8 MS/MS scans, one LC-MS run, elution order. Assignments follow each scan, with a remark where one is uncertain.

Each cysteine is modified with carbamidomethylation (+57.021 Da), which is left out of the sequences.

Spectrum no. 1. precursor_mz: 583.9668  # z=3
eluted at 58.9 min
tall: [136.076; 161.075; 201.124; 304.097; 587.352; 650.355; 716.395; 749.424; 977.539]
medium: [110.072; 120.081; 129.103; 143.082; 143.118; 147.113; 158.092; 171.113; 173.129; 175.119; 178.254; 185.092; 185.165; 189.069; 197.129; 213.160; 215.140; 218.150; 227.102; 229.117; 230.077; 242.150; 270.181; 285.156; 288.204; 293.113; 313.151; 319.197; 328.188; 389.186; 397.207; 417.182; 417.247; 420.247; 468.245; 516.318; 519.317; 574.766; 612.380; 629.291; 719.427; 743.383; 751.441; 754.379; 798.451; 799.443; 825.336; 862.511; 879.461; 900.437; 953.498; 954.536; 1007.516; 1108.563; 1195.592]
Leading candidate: AAVPSGASTGAYEAVELR selected as M+1, 0.99
Fragment assignments:
* 136.076 = Imm-Y
* 143.082 = b2
* 158.092 = y1-NH3
* 175.119 = y1
* 242.150 = b3
* 288.204 = y2
* 313.151 = internal PSGA
* 417.247 = y3
* 516.318 = y4
* 587.352 = y5
* 716.395 = y6
* 754.379 = y15++
* 879.461 = y7
* 1007.516 = y9
* 1108.563 = y10
* 1195.592 = y11

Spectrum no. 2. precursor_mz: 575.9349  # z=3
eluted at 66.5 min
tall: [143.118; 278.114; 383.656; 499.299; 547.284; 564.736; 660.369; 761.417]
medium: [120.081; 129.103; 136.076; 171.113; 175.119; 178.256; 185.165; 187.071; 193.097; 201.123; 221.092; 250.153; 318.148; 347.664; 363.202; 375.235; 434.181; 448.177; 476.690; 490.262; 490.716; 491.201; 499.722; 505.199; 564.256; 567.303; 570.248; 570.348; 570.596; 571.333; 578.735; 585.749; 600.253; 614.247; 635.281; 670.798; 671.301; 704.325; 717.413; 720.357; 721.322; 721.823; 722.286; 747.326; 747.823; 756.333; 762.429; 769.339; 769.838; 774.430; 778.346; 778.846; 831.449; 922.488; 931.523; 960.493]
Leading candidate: GLNTAVGDEGGFAPNLR and a calcium ion in place of two protons (+37.947 Da), position not fixed by the fragments, 0.90
Fragment assignments:
* 120.081 = Imm-F
* 143.118 = a2
* 171.113 = b2
* 175.119 = y1
* 250.153 = y4++
* 499.299 = y4
* 585.749 = y11++
* 635.281 = y12++
* 670.798 = y13++
* 671.301 = y13++ 13C
* 717.413 = y6
* 721.322 = y14++
* 721.823 = y14++ 13C
* 769.339 = y15-H2O++
* 769.838 = y15-NH3++
* 774.430 = y7
* 778.346 = y15++
* 778.846 = y15++ 13C
* 831.449 = y8
* 960.493 = y9

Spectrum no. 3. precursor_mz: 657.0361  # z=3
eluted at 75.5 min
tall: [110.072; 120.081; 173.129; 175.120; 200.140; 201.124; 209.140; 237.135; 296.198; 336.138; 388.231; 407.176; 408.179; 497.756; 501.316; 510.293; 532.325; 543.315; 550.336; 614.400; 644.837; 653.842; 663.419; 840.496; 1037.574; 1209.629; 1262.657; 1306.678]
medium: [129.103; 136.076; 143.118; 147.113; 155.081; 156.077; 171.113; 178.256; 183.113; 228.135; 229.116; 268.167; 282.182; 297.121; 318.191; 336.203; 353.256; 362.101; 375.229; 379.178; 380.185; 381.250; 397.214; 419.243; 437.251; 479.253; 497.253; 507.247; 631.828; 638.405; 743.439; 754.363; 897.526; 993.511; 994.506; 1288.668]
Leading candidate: HVVTLIPGDGT[-18.0106]GPELIAAAR, 0.80; or HVVTLIPGD[-18.0106]GTGPELIAAAR, 0.05
Fragment assignments, taking the likeliest candidate:
* 110.072 = Imm-H
* 155.081 = internal PG
* 173.129 = internal VT-CO
* 175.120 = y1
* 183.113 = internal VT-H2O
* 201.124 = internal VT
* 209.140 = a2
* 237.135 = b2
* 268.167 = internal IPG
* 318.191 = b3-H2O
* 336.203 = b3
* 381.250 = internal LIPG
* 388.231 = y4
* 419.243 = b4-H2O
* 437.251 = b4
* 501.316 = y5
* 532.325 = b5-H2O
* 550.336 = b5
* 614.400 = y6
* 644.837 = y14-H2O++
* 653.842 = y14++
* 663.419 = b6
* 743.439 = y7
* 840.496 = y8
* 1037.574 = y11
* 1209.629 = y13
* 1288.668 = y14-H2O
* 1306.678 = y14

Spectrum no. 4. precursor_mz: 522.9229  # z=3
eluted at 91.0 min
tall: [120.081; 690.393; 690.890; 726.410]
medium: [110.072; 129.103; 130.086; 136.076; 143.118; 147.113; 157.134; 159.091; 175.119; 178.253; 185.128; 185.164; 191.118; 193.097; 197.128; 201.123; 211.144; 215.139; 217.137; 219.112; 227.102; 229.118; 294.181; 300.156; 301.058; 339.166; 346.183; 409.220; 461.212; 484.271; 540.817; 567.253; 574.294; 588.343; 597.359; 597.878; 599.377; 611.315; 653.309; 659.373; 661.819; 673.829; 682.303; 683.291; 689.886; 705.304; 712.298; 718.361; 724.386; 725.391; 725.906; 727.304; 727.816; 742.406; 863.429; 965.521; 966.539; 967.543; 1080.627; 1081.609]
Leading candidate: MLQEAVDALIDNGR with a sodium ion in place of a proton (+21.982 Da); the site is not settled, 0.40; or other, 0.60
Fragment assignments:
* 175.119 = y1
* 217.137 = a2
* 346.183 = y3
* 461.212 = y4
* 574.294 = y5
* 653.309 = y12-NH3++
* 661.819 = y12++
* 718.361 = y13++

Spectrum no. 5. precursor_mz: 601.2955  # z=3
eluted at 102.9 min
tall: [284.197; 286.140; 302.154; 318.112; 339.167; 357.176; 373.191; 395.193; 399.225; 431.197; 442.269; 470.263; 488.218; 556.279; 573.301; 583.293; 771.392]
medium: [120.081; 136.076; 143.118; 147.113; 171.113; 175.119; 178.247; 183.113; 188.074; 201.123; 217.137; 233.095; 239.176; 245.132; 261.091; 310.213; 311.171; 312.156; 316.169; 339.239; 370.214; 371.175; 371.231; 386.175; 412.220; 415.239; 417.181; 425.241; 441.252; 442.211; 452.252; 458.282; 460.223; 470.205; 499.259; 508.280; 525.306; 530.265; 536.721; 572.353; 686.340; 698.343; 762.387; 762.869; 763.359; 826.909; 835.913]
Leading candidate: no confident match

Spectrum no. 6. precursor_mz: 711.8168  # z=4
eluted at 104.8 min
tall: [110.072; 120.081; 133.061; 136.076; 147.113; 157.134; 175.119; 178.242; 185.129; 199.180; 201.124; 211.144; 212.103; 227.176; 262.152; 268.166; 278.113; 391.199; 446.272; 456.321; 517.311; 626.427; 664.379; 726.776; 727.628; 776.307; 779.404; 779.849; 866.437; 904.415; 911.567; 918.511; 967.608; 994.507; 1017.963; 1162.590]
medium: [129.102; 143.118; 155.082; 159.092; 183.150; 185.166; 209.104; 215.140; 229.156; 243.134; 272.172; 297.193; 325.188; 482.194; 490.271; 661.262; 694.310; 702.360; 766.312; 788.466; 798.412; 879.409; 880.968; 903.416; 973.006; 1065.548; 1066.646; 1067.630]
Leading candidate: HADNNVDIQEFMVMPAGASDFASALR with a calcium ion in place of two protons (+37.947 Da); the site is not settled, 0.90
Fragment assignments:
* 110.072 = Imm-H
* 120.081 = Imm-F
* 175.119 = y1
* 209.104 = b2
* 446.272 = y4
* 517.311 = y5
* 661.262 = b11++
* 664.379 = y6
* 726.776 = b12++
* 766.312 = b7
* 776.307 = b13++
* 779.404 = y7
* 866.437 = y8
* 994.507 = y10
* 1065.548 = y11
* 1162.590 = y12

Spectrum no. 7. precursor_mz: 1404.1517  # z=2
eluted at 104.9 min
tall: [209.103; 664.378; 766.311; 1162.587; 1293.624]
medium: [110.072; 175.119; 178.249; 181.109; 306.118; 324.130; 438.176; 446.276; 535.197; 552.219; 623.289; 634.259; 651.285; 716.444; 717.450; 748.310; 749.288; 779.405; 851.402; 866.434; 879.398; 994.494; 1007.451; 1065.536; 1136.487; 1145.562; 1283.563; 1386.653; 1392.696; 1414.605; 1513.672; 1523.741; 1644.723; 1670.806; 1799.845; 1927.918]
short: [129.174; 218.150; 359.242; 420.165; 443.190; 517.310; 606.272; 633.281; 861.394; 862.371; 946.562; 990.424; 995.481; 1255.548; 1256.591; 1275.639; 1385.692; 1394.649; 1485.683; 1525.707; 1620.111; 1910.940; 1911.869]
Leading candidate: HADNNVDIQEFMVMPAGASDFASALR selected as M+1, 0.99
Fragment assignments:
* 110.072 = Imm-H
* 175.119 = y1
* 181.109 = a2
* 209.103 = b2
* 306.118 = b3-H2O
* 324.130 = b3
* 359.242 = y3
* 420.165 = b4-H2O
* 438.176 = b4
* 443.190 = internal DNNV
* 446.276 = y4
* 517.310 = y5
* 552.219 = b5
* 623.289 = a6
* 633.281 = b6-H2O
* 634.259 = b6-NH3
* 651.285 = b6
* 664.378 = y6
* 748.310 = b7-H2O
* 749.288 = b7-NH3
* 766.311 = b7
* 779.405 = y7
* 851.402 = a8
* 861.394 = b8-H2O
* 862.371 = b8-NH3
* 866.434 = y8
* 879.398 = b8
* 990.424 = b9-NH3
* 994.494 = y10
* 1007.451 = b9
* 1065.536 = y11
* 1136.487 = b10
* 1145.562 = y12-NH3
* 1162.587 = y12
* 1283.563 = b11
* 1293.624 = y13
* 1392.696 = y14
* 1394.649 = parent-H2O++
* 1414.605 = b12
* 1485.683 = a13
* 1513.672 = b13
* 1523.741 = y15
* 1644.723 = b14
* 1670.806 = y16
* 1799.845 = y17
* 1927.918 = y18

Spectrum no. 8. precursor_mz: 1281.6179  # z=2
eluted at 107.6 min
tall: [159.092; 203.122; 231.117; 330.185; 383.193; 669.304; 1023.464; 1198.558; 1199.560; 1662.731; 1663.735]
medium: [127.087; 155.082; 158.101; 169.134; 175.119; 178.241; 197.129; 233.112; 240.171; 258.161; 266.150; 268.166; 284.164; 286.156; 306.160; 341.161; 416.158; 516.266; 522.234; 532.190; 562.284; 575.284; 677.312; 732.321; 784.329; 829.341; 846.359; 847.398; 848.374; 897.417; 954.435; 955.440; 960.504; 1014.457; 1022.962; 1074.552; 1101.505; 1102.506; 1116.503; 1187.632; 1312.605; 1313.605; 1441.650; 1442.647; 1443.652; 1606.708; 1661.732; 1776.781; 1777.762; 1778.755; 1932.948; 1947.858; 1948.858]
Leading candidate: no peptide assigned

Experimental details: The sample material stems from Moorella thermoacetica ATCC 39073. The sample: strain: ATCC 39073. The peptides result from digestion with trypsin. Spectra were acquired by HCD fragmentation; the instrument was Orbitrap Fusion Lumos.